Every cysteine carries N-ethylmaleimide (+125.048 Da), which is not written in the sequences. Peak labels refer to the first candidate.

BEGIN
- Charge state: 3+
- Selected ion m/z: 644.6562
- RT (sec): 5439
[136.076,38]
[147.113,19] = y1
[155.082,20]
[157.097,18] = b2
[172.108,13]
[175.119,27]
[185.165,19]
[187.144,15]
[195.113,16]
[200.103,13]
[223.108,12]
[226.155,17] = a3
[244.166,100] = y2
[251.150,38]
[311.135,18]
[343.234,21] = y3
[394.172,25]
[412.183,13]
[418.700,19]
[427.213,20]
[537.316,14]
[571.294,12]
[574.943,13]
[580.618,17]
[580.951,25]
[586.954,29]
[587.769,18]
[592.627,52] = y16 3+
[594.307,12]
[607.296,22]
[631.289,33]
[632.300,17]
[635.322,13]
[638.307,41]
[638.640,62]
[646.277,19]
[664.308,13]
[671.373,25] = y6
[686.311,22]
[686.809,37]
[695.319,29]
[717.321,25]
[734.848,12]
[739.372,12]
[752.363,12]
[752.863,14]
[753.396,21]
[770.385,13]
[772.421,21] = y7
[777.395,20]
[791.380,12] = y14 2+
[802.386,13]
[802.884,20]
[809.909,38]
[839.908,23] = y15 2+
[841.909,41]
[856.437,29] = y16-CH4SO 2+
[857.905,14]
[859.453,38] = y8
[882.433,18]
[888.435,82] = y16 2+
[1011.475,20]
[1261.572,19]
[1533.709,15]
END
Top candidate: GVPPKGEFNM[Oxidation]STNVDVPK [99%]
Modified residues: oxidation on M10 | Elemental formula: C84H134N22O28S | Monoisotopic mass: 1930.9459 Da | Mass error: +0.5 ppm | Matched intensity: 30% | Backbone bonds with an ion: 9 of 17 | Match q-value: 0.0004

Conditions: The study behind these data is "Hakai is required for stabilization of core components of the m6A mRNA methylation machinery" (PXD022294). Organism of origin: Drosophila melanogaster. Sample conditions: strain: S2R+; material: cells; genotype: control knockdown (lacZ dsRNA). Peptides were generated by digestion with trypsin. Spectra from Q Exactive Plus, fragmentation method HCD.